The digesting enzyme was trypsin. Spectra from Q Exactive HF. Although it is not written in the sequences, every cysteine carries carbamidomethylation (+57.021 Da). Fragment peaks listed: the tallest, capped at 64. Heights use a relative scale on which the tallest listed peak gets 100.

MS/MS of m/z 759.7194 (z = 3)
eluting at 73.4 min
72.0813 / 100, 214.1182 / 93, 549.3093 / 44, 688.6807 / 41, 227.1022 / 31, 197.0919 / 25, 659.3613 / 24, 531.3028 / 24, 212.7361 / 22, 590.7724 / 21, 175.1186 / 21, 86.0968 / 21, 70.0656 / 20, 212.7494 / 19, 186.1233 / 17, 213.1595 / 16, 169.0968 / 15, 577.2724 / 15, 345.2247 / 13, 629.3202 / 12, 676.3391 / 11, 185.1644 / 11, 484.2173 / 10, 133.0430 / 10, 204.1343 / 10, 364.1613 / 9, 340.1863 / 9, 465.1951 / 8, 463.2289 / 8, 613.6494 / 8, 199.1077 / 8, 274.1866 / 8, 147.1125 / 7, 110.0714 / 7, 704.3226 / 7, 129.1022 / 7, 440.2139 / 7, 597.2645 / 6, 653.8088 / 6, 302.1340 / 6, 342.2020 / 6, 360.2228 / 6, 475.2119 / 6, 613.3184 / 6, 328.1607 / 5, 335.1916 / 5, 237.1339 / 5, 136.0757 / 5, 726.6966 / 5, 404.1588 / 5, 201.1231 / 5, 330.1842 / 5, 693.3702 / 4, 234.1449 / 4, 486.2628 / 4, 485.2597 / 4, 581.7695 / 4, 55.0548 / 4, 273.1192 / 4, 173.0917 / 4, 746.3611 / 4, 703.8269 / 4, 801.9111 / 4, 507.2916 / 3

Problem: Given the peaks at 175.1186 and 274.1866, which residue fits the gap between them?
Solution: Between the peaks lies a gap of 99.0680, matching valine (V), for which the residue mass is 99.0684.

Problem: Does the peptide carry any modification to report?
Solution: No modification to report.

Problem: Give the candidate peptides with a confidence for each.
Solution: VNPEHVTDKCPEIVQWAVR
ID confidence: 0.99

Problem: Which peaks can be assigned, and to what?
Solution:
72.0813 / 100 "immonium V", 214.1182 / 93 "b2", 549.3093 / 44 "y9^2", 688.6807 / 41 "y17^3", 227.1022 / 31 "int PE", 197.0919 / 25 "b2-17", 659.3613 / 24 "y5", 531.3028 / 24 "y4", 212.7361 / 22 "unassigned", 590.7724 / 21 "b10^2", 175.1186 / 21 "y1", 86.0968 / 21 "immonium L/I", 70.0656 / 20 "immonium P", 212.7494 / 19 "unassigned", 186.1233 / 17 "a2", 213.1595 / 16 "int IV", 169.0968 / 15 "unassigned", 577.2724 / 15 "b5", 345.2247 / 13 "y3", 629.3202 / 12 "y10^2", 676.3391 / 11 "b6", 185.1644 / 11 "int IV-28", 484.2173 / 10 "unassigned", 133.0430 / 10 "immonium C(cam)", 204.1343 / 10 "unassigned", 364.1613 / 9 "int PEH", 340.1863 / 9 "int PEI", 465.1951 / 8 "unassigned", 463.2289 / 8 "int PEHV", 613.6494 / 8 "unassigned", 199.1077 / 8 "int PE-28", 274.1866 / 8 "y2", 147.1125 / 7 "unassigned", 110.0714 / 7 "immonium H", 704.3226 / 7 "unassigned", 129.1022 / 7 "unassigned", 440.2139 / 7 "b4", 597.2645 / 6 "unassigned", 653.8088 / 6 "unassigned", 302.1340 / 6 "unassigned", 342.2020 / 6 "int EIV", 360.2228 / 6 "unassigned", 475.2119 / 6 "unassigned", 613.3184 / 6 "unassigned", 328.1607 / 5 "unassigned", 335.1916 / 5 "unassigned", 237.1339 / 5 "int HV", 136.0757 / 5 "unassigned", 726.6966 / 5 "y18^3", 404.1588 / 5 "int DKC", 201.1231 / 5 "int VT", 330.1842 / 5 "y5^2", 693.3702 / 4 "y11^2", 234.1449 / 4 "unassigned", 486.2628 / 4 "unassigned", 485.2597 / 4 "unassigned", 581.7695 / 4 "b10-18^2", 55.0548 / 4 "unassigned", 273.1192 / 4 "unassigned", 173.0917 / 4 "unassigned", 746.3611 / 4 "unassigned", 703.8269 / 4 "b12^2", 801.9111 / 4 "unassigned", 507.2916 / 3 "unassigned"